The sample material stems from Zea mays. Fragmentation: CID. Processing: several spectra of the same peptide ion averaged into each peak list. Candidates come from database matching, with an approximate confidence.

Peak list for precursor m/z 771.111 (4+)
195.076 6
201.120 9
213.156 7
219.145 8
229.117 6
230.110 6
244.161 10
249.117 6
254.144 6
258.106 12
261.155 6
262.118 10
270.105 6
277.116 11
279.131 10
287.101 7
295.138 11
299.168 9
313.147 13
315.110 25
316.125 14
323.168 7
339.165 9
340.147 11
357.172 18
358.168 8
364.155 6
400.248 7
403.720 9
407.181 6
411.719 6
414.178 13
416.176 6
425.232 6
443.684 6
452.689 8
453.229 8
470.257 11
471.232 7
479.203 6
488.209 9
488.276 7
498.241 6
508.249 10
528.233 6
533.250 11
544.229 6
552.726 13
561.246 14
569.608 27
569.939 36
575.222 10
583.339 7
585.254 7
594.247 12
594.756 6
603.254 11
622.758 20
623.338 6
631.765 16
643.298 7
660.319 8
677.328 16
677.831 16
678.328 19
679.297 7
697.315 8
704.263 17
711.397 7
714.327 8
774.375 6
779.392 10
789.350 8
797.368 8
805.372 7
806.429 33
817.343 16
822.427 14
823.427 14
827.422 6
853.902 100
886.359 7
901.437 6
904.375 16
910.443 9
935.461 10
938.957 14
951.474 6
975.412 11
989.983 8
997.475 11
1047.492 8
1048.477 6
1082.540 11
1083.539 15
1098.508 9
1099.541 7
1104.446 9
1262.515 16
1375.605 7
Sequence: GMRDDELSAETGIPGC(cam)VFVHMSGFIGGNK
Est. probability: 99%
PTMs: carbamidomethylation on C16 | Calculated mass: 3080.4154 Da | Intensity explained: 49% | Residues the ladder does not order: G1-D5, G15-V19, G23-F24, I25-G27, N28-K29
Peak assignments:
m/z 261.16: y2 +NK
m/z 488.28: y5 +IGG
m/z 779.39: y8 +SGF
m/z 910.44: y9 +M
m/z 1047.49: y10 +H
m/z 805.37: y15(2+)
m/z 853.90: y16(2+) +P
m/z 569.61: y16(3+)
m/z 938.96: y18(2+) +GI
m/z 575.22: b5
m/z 704.26: b6 +E
m/z 817.34: b7 +L
m/z 904.38: b8 +S
m/z 452.69: b8(2+)
m/z 975.41: b9 +A
m/z 488.21: b9(2+)
m/z 1104.45: b10 +E
m/z 552.73: b10(2+)
m/z 603.25: b11(2+) +T
m/z 1262.52: b12 +G
m/z 631.77: b12(2+)
m/z 1375.61: b13 +I
m/z 797.37: b22(3+)
m/z 358.17: y4-NH3
m/z 901.44: y17-H2O(2+)
m/z 886.36: b8-H2O
m/z 443.68: b8-H2O(2+)
m/z 479.20: b9-H2O(2+)
m/z 544.23: b10-NH3(2+)
m/z 594.25: b11-H2O(2+)
m/z 622.76: b12-H2O(2+)
m/z 679.30: b13-H2O(2+)
m/z 789.35: a7
m/z 315.11: int(PGC(cam))
m/z 414.18: int(PGC(cam)V)
m/z 561.25: int(PGC(cam)VF)
m/z 660.32: int(PGC(cam)VFV)
m/z 569.94: y16(3+)+i
m/z 594.76: b11-H2O(2+)+i